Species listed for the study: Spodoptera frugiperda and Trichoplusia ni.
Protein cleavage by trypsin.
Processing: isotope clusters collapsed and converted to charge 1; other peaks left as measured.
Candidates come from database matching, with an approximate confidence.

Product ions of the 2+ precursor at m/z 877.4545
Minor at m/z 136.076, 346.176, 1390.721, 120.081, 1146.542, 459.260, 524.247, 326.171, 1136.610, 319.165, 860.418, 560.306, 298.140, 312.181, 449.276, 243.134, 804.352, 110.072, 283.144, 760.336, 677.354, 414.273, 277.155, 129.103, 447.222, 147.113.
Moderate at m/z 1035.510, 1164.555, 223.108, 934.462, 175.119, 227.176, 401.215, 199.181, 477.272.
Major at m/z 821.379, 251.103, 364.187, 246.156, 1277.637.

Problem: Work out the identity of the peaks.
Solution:
- y1, 175.119
- y2, 246.156
- y4, 524.247
- y7, 821.379
- y8, 934.462
- y9, 1035.510
- y10, 1164.555
- y11, 1277.637
- y12, 1390.721
- b2, 251.103
- b3, 364.187
- b4, 477.272
- y7-NH3, 804.352
- y10-H2O, 1146.542
- b3-H2O, 346.176
- b4-H2O, 459.260
- a2, 223.108
- a4, 449.276
- internal LI-CO, 199.181
- internal LI, 227.176
- internal LE, 243.134
- internal YL, 277.155
- internal PAE, 298.140
- immonium Y, 136.076

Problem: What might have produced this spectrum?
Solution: SYLILETLPAEYDAR
Confidence in the match: 99%
Not ruled out: -

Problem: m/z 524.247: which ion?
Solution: That peak, m/z 524.247, is y4: the last 4 residues (YDAR), charge 1+.

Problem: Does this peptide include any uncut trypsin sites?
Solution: Count: 0.